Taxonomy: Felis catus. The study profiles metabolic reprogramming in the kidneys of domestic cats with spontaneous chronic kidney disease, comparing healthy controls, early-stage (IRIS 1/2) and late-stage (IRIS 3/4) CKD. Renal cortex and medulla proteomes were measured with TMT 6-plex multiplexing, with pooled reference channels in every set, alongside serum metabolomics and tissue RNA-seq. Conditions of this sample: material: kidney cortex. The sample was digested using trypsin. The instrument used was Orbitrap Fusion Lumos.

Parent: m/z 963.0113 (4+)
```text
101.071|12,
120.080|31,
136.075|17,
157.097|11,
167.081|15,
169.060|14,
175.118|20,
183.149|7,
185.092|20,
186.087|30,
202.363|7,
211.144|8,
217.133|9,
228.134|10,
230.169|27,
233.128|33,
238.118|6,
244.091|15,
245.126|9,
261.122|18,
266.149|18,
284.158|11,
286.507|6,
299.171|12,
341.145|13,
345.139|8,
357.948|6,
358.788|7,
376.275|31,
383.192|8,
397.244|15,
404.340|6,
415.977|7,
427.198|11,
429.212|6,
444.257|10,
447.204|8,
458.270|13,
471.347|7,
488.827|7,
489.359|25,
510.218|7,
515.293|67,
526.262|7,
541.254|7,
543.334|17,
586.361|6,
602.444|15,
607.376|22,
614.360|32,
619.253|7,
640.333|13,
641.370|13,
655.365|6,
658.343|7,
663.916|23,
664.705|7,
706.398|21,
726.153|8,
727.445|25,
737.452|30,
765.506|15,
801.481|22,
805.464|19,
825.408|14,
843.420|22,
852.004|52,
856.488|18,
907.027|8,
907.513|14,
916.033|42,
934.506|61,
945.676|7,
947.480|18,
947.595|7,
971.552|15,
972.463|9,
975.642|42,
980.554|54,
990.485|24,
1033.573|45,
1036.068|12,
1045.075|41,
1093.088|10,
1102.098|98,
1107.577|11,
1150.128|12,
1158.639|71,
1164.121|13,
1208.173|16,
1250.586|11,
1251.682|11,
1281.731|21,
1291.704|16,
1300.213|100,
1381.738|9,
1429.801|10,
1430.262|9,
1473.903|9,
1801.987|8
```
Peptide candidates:
#1 GQLTTDQVFPYPSVLNEEQTQFLK[TMT6plex]ELVGPVSR - 99%
Molecular formula: C171[13C]4H275N42[15N]O54
Matched intensity: 68%
Bonds covered: 24 of 31
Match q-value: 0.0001
Organism: Felis catus
Residues whose order the peaks leave open: G1-Q2, T4-V8, P29-S31
Fragment matches:
Q immonium 101.07
F immonium 120.08
Y immonium 136.08
VG internal 157.10
PS-H2O internal 167.08
b2-NH3 169.06
y1 175.12
PS internal 185.09
b2 186.09
QV internal 228.13
intact tag 230.17
PY-CO internal 233.13
DQ internal 244.09
y2-NH3 245.13
PY internal 261.12
PSV-H2O internal 266.15
PSV internal 284.16
b3 299.17
TDQ internal 345.14
b4-NH3 383.19
PSVL internal 397.24
y4 458.27
LK[TMT6plex] internal 471.35
y5 515.29
y9++ 607.38
y6 614.36
PSVLNE internal 640.33
y10++ 663.92
y7 727.45
y11++ 737.45
y12++ 801.48
b8-H2O 825.41
b8 843.42
y13++ 852.00
y8 856.49
y14-H2O++ 907.03
y14-NH3++ 907.51
y14++ 916.03
y15-H2O++ 971.55
y15++ 980.55
b9 990.49
y16-H2O++ 1036.07
y16++ 1045.08
y17-H2O++ 1093.09
y17++ 1102.10
y18-NH3++ 1150.13
y18++ 1158.64
y19++ 1208.17
y20++ 1251.68
y21-NH3++ 1291.70
y21++ 1300.21
y22++ 1381.74
y23++ 1430.26
y11 1473.90